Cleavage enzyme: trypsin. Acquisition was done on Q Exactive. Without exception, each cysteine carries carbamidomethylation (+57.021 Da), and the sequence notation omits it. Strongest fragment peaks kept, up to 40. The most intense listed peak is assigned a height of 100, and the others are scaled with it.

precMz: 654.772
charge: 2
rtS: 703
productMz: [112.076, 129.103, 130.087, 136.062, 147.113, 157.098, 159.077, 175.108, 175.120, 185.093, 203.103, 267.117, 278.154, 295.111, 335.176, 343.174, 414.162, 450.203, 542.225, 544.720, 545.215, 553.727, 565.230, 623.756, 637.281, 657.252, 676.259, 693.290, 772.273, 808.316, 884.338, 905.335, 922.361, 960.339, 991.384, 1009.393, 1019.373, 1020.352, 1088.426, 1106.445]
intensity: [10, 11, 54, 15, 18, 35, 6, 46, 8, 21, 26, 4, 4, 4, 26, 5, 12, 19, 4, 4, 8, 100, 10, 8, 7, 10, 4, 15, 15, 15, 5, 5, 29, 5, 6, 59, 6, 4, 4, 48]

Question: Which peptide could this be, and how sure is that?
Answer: TTPSNDQDDGMK, 99%

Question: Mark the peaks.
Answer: 129.103 -> y1-H2O; 130.087 -> y1-NH3; 147.113 -> y1; 175.108 -> a2; 185.093 -> b2-H2O; 203.103 -> b2; 278.154 -> y2; 335.176 -> y3; 414.162 -> int(PSND); 450.203 -> y4; 542.225 -> int(PSNDQ); 544.720 -> y10-H2O++; 545.215 -> y10-NH3++; 553.727 -> y10++; 565.230 -> y5; 657.252 -> int(PSNDQD); 676.259 -> y6-NH3; 693.290 -> y6; 808.316 -> y7; 905.335 -> y8-NH3; 922.361 -> y8; 991.384 -> y9-H2O; 1009.393 -> y9; 1088.426 -> y10-H2O; 1106.445 -> y10